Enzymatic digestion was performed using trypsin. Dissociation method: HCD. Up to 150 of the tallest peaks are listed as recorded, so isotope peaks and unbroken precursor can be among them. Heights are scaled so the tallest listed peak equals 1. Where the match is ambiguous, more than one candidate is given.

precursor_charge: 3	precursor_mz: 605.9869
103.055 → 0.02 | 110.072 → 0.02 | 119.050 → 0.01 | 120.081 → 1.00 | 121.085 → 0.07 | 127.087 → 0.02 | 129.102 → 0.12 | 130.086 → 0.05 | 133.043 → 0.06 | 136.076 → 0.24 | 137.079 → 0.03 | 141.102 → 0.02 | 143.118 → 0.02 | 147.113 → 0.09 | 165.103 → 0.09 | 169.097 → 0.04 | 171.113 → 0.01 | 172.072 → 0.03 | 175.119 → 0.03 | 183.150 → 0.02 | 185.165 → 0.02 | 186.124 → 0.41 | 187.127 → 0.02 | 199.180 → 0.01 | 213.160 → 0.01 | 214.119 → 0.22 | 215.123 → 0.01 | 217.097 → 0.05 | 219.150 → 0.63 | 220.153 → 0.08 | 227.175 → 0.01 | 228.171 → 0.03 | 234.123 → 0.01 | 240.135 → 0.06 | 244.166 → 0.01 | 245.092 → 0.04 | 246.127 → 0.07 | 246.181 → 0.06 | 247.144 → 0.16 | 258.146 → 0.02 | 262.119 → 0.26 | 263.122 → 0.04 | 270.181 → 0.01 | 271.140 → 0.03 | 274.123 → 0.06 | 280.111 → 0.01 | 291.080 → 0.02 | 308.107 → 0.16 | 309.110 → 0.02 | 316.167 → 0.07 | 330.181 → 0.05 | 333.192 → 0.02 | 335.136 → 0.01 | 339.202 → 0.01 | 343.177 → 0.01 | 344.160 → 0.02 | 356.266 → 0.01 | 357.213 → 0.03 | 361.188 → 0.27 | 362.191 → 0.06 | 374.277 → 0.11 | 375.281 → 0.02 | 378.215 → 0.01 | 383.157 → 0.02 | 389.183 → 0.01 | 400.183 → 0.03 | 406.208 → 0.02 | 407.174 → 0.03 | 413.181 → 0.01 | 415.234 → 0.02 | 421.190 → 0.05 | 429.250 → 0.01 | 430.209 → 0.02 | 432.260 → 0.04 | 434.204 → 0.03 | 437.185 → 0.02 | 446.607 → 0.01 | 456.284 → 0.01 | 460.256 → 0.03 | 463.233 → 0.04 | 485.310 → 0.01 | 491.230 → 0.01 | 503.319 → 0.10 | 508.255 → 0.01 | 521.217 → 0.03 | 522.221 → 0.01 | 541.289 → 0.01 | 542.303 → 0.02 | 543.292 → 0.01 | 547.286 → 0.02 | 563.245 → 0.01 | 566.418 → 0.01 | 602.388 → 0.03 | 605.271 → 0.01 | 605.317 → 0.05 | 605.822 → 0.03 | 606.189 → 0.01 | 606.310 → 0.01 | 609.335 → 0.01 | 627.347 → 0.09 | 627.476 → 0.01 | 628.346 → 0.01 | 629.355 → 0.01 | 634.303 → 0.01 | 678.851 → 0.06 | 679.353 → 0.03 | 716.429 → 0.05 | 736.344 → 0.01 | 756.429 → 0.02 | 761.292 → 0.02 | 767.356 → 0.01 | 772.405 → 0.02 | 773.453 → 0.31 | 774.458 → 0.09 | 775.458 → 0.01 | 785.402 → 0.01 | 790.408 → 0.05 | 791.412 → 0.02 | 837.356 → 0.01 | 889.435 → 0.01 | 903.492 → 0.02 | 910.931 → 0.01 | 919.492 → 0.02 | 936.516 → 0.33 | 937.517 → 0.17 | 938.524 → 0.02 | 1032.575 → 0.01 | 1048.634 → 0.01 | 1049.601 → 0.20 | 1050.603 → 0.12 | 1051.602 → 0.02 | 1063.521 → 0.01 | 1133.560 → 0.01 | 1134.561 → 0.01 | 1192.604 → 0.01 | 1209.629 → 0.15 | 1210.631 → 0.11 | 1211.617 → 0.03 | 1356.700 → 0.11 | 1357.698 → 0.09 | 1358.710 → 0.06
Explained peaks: y1 +K 147.113; y2 +V 246.181; y3 +K 374.277; y4 +E 503.319; y5 +V 602.388; y6 +N 716.429; y7 +G 773.453; y8 +Y 936.516; y9 +L 1049.601; y10 +C(cam) 1209.629; y11 +F 1356.700; y11++ 678.851; y13++ +NV 785.402; b2 +VF 247.144; b3 +N 361.188; b4 +V 460.256; b6 +FC(cam) 767.356; y1-H2O 129.102; y1-NH3 130.086; y2-H2O 228.171; y3-H2O 356.266; y4-H2O 485.310; y7-NH3 756.429; y8-NH3 919.492; y9-NH3 1032.575; y10-NH3 1192.604; b3-H2O 343.177; b3-NH3 344.160; a2 219.150; a3 333.192; a4 432.260; int GN 172.072; int NV-CO 186.124; int NV 214.119; int FN-CO 234.123; int EK-H2O 240.135; int C(cam)L-CO 246.127; int EK 258.146; int FN 262.119; int GNV 271.140; int C(cam)L 274.123; int FC(cam)-CO 280.111; int FC(cam) 308.107; int YGN 335.136; int VEK-H2O 339.202; int VEK 357.213; int GNVE 400.183; int VFC(cam) 407.174; int FC(cam)L 421.190; int YGNV 434.204; int C(cam)LY 437.185; int VEKV 456.284; int FNVF 508.255; int NVFC(cam) 521.217; immonium F 120.081; immonium C(cam) 133.043; immonium Y 136.076; immonium F M+1 121.085; immonium Y M+1 137.079; int NV-CO M+1 187.127; int NV M+1 215.123; a2 M+1 220.153; int FN M+1 263.122; int FC(cam) M+1 309.110; b3 M+1 362.191; y3 M+1 375.281; int NVFC(cam) M+1 522.221; y11++ M+1 679.353; y7 M+1 774.458; y7 M+2 775.458; y8 M+1 937.517; y8 M+2 938.524; y9 M+1 1050.603; y9 M+2 1051.602; y10 M+1 1210.631; y11 M+1 1357.698; y11 M+2 1358.710
Top candidate: VFNVFC(cam)LYGNVEKVK
Chance of being right: 0.99
PTMs: carbamidomethylation on C6 | Elemental formula: C85H130N20O22S | Backbone bonds with an ion: 13 of 14 | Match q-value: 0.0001 | Source protein: Heterogeneous nuclear ribonucleoprotein L (HNRNPL, P14866) | Position in protein: 399-413 | Precursor neutral mass: 1814.939 Da | Order not shown by the fragments: V1-F2